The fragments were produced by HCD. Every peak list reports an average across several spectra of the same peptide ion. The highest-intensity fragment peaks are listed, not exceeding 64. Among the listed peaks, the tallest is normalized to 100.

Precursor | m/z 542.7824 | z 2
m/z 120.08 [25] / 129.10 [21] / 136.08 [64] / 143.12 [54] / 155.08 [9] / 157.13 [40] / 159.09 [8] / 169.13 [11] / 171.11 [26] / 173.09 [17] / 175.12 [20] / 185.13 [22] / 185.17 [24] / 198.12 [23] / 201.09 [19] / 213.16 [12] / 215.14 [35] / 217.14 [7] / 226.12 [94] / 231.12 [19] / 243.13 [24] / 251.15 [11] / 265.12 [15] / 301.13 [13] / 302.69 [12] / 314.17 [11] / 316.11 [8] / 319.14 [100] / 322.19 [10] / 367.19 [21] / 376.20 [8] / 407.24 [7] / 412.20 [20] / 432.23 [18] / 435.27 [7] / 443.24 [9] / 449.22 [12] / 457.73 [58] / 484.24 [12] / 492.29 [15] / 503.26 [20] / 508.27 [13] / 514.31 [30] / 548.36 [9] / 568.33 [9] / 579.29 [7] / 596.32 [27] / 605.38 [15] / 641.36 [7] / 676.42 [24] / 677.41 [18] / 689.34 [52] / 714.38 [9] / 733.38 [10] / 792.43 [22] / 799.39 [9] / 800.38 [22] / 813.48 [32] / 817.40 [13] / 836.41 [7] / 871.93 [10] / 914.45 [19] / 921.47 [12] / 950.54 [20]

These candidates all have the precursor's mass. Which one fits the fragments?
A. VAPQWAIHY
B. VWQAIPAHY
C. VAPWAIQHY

Answer: A

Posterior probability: 0.99
Ion assignments: y2 = 319.14, imm. Y = 136.08, y7²⁺ = 457.73, a2 = 143.12, y5 = 689.34, internal-PQWAI = 596.32, b2 = 171.11, y6-NH3 = 800.38, internal-PQW = 412.20, y4 = 503.26, y7 = 914.45, y3 = 432.23, y2-H2O = 301.13, y6 = 817.40, internal-WAIH = 508.27, y7-NH3²⁺ = 449.22, internal-AIH = 322.19, internal-PQWAIH = 733.38, b8-H2O²⁺ = 443.24, imm. W = 159.09